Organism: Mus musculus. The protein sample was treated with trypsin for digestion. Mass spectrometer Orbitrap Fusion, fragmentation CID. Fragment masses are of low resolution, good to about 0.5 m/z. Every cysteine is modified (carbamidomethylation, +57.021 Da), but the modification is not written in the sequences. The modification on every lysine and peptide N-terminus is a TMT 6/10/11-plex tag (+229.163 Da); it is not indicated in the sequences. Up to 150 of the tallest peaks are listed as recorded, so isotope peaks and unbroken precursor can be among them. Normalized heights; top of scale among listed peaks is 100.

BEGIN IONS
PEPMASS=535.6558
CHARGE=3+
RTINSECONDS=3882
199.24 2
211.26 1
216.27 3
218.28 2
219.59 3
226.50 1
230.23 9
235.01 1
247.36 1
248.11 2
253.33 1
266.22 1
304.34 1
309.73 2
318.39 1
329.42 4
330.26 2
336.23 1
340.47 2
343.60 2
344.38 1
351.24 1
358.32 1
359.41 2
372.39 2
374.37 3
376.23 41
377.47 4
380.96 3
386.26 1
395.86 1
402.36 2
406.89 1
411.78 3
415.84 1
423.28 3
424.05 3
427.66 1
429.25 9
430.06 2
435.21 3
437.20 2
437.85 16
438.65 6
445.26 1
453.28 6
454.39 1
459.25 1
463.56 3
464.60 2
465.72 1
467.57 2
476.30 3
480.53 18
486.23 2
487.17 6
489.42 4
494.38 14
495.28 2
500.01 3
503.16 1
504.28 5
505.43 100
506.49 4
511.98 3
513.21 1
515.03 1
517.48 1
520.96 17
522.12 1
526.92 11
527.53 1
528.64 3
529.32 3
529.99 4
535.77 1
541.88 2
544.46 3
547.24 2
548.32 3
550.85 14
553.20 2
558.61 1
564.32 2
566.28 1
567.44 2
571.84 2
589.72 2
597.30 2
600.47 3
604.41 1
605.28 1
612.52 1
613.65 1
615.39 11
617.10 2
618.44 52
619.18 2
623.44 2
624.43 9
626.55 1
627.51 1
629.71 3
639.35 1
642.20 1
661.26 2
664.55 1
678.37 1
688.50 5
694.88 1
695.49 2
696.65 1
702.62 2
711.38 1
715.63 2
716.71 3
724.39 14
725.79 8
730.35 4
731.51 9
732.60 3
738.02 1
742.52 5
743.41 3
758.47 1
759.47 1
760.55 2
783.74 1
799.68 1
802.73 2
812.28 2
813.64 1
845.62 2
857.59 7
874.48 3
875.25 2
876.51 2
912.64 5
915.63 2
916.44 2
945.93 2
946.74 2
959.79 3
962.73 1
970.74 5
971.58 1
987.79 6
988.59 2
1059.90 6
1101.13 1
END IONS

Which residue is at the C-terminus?
K = lysine.

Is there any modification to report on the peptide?
None to report.

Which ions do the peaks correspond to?
y1: 376.23
b4++: 380.96
b5++: 437.85
b6++: 494.38
y2: 505.43
y2 iso1: 506.49
b7++: 550.85
y3-H2O: 600.47
b8++: 615.39
y3: 618.44
y4: 731.51
y4 iso1: 732.60
b4: 760.55
y5: 845.62
b5: 874.48

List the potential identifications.
  RCLTNLIEK (almost certain, 99%)

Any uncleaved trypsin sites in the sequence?
1; cleavage was missed after R1.